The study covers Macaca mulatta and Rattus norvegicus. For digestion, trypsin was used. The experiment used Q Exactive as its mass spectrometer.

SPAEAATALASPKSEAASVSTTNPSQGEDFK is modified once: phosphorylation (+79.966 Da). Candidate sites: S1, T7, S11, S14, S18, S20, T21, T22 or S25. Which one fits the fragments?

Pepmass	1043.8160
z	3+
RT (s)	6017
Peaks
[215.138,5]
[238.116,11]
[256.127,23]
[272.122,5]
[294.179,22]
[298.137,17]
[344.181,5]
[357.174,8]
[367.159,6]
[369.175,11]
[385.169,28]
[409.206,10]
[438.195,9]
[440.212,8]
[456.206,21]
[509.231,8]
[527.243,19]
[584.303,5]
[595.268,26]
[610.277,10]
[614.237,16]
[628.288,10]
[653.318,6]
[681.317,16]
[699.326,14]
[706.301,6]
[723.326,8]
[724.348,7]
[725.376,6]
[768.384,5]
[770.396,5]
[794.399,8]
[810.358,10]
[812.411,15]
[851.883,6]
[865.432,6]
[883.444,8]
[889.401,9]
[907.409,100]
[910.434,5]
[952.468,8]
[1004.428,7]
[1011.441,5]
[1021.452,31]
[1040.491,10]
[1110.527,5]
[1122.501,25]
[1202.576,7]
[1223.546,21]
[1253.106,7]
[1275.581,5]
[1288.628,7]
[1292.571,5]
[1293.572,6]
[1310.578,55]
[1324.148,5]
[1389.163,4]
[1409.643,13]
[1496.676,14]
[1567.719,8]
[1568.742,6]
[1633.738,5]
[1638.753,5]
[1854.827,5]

Agreement with y20(2+) at 1040.491, b13 at 1275.581 and y18 at 1854.827 is found for S11 but not for S14. Ion(s) b7 at 628.288, b8 at 699.326 and b9 at 812.411: match for S11, no match for T7. The ions y20(2+) at 1040.491, y14 at 1496.676 and y15 at 1567.719 fit S11 and not S18. Modified at S11: SPAEAATALAS(+79.97)PKSEAASVSTTNPSQGEDFK.

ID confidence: secure
Assigned peaks:
- b3-H2O, 238.116
- b3, 256.127
- internal-AEA, 272.122
- y2, 294.179
- y5(2+), 298.137
- a4, 357.174
- b4-H2O, 367.159
- internal-PAEA, 369.175
- b4, 385.169
- y3, 409.206
- b5-H2O, 438.195
- internal-PAEAA, 440.212
- b5, 456.206
- b6-H2O, 509.231
- b6, 527.243
- internal-PKSEAA, 584.303
- y5, 595.268
- b7-H2O, 610.277
- internal-PSQGED, 614.237
- b7, 628.288
- b8-H2O, 681.317
- b8, 699.326
- y6-NH3, 706.301
- y6, 723.326
- b17-H3PO4(2+), 768.384
- b9-H2O, 794.399
- y7, 810.358
- b9, 812.411
- b18-H2O(2+), 851.883
- b10-H2O, 865.432
- b10, 883.444
- y8-H2O, 889.401
- y8, 907.409
- b11-H3PO4, 952.468
- y9-NH3, 1004.428
- y9, 1021.452
- y20(2+), 1040.491
- y22-H3PO4(2+), 1110.527
- y10, 1122.501
- y24-H3PO4(2+), 1202.576
- y11, 1223.546
- y25-H3PO4(2+), 1253.106
- b13, 1275.581
- y26-H3PO4(2+), 1288.628
- y12-H2O, 1292.571
- y12-H2O 13C, 1293.572
- y12, 1310.578
- y27-H3PO4(2+), 1324.148
- y13, 1409.643
- y14, 1496.676
- y15, 1567.719
- b17, 1633.738
- y16, 1638.753
- y18, 1854.827